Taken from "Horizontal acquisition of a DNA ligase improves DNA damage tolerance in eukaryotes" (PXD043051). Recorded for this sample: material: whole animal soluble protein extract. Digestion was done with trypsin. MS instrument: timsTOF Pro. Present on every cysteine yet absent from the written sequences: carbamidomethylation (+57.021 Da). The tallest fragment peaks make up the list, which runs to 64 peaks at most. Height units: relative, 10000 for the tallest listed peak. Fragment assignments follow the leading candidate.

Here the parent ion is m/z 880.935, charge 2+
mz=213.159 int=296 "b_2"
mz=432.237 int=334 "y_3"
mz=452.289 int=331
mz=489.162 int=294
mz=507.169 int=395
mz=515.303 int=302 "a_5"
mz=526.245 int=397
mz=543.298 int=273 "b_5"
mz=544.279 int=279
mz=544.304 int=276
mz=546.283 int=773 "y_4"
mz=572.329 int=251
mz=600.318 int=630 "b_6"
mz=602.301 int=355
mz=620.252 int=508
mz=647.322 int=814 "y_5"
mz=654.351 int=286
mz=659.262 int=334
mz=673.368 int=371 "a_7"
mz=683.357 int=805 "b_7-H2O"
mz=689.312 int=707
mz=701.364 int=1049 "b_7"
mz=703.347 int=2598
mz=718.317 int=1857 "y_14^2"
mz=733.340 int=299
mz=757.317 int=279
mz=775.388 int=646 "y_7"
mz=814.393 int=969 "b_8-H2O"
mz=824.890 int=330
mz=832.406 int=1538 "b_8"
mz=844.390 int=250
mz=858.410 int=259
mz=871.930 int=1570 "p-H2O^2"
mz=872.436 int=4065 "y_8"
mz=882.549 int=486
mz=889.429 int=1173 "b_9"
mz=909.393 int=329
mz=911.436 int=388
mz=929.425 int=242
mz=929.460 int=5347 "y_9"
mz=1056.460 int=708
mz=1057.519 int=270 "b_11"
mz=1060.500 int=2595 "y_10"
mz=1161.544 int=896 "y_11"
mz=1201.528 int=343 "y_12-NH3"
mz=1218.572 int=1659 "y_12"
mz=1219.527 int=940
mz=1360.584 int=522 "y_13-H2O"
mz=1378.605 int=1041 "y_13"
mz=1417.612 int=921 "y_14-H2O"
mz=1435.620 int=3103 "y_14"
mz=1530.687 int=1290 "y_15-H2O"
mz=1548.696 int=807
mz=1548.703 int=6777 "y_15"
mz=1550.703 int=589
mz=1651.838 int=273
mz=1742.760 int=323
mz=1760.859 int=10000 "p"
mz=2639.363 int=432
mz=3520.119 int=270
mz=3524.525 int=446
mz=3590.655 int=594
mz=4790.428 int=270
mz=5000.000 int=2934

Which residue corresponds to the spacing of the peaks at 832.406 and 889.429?
Between the peaks lies a gap of 57.023, matching glycine (G), for which the residue mass is 57.021.

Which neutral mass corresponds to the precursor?
1759.855 Da, i.e. (m/z − 1.00728) × 2.

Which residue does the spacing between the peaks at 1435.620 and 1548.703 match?
Between the peaks lies a gap of 113.083, matching leucine or isoleucine (L/I), for which the residue mass is 113.084.

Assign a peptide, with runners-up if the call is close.
IVLGCGTMGPAGTNWAR
Confidence in the match: 99%